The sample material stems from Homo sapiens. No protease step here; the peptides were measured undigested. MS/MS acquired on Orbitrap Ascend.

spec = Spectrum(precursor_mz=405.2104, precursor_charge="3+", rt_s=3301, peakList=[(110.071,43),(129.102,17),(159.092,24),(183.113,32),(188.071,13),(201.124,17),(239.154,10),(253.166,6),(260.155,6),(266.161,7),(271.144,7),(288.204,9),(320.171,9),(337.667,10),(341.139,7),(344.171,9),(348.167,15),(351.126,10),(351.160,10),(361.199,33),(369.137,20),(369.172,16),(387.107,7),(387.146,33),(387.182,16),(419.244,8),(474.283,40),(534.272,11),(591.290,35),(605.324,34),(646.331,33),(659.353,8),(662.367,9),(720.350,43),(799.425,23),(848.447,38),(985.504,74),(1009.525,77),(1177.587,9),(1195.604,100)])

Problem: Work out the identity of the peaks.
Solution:
110.07 → imm. H
159.09 → imm. W
201.12 → a(2)+
266.16 → int. HK
344.17 → y(2)-NH3+
348.17 → b(3)-H2O+
361.20 → y(2)+
474.28 → y(3)+
534.27 → y(8)-NH3++
591.29 → b(5)-H2O+
605.32 → y(4)+
720.35 → y(5)+
848.45 → y(6)+
985.50 → y(7)+
1009.53 → b(8)+

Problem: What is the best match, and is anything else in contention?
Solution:
1. EVHKDMIRW: 0.99

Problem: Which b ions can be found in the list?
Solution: b8.

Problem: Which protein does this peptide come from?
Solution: E3 ubiquitin-protein ligase UBR2 (UBR2, Q8IWV8), residues 983 to 991.